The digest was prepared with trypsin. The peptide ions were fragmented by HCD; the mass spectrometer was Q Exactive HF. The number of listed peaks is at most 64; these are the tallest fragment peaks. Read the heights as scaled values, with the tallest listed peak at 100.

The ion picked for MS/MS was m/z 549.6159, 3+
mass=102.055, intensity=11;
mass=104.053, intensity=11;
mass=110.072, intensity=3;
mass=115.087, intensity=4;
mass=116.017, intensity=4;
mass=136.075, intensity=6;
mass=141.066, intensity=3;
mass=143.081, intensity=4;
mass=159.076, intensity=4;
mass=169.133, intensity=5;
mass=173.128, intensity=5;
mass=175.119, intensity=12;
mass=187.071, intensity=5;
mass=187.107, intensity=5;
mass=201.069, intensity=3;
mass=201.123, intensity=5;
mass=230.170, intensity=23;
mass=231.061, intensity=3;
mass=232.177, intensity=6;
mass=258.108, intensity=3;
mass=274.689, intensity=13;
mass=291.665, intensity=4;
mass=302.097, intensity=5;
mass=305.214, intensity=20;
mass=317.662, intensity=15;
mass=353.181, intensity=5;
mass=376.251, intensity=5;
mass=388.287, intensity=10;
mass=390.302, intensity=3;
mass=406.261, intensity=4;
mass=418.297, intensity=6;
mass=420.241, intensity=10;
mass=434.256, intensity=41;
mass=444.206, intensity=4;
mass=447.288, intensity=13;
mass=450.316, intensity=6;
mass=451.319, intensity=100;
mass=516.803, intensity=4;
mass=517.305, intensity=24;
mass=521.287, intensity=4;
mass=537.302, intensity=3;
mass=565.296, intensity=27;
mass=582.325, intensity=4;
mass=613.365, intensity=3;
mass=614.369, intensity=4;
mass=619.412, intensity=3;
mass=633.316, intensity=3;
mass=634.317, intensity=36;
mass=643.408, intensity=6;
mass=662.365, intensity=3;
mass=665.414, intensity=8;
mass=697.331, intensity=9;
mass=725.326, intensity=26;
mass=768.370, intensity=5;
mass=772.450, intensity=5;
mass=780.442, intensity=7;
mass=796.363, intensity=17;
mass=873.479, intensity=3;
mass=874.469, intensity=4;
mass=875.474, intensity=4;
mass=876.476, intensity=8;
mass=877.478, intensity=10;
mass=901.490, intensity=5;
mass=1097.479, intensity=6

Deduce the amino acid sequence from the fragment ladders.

The precursor ion at m/z 549.6159 carries charge 3+, so its neutral mass is 1645.826 Da.

For the y series, read from the C-terminus and start from water plus a proton (19.018):
y1 451.319: +432.301 = K(+304.21)
y3 665.414: +214.095 = a gap (could be D + V, in either order)
y4 780.442: +115.028 = D
End of the y ladder to MH+: 866.39 = a gap of unknown composition

b ladder (N-terminus first), start = proton (1.007):
b1 434.256: +433.249 = E with the terminal +304.21
b2 565.296: +131.040 = M
b3 725.326: +160.030 = C(+57.02)
b4 796.363: +71.037 = A

Between the cleavages of b 796.363 and y 780.442, by the precursor mass: 71.04 = A

The steps fix [TMTpro]-EMC[Carbamidomethyl]AAD<214.095>K[TMTpro], where a mass stands for residues that they leave open.

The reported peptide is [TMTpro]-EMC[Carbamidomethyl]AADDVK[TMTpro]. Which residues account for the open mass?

- DV: calculated 214.095, observed 214.095
The whole peptide comes to 1645.830 Da, against 1645.826 measured.

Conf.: 99%
Annotation:
102.055,immonium E
104.053,immonium M
258.108,AAD internal
302.097,ADD internal
305.214,whole tag
406.261,a1
434.256,b1
451.319,y1
537.302,a2
565.296,b2
665.414,y3
697.331,a3
725.326,b3
768.370,a4
780.442,y4
796.363,b4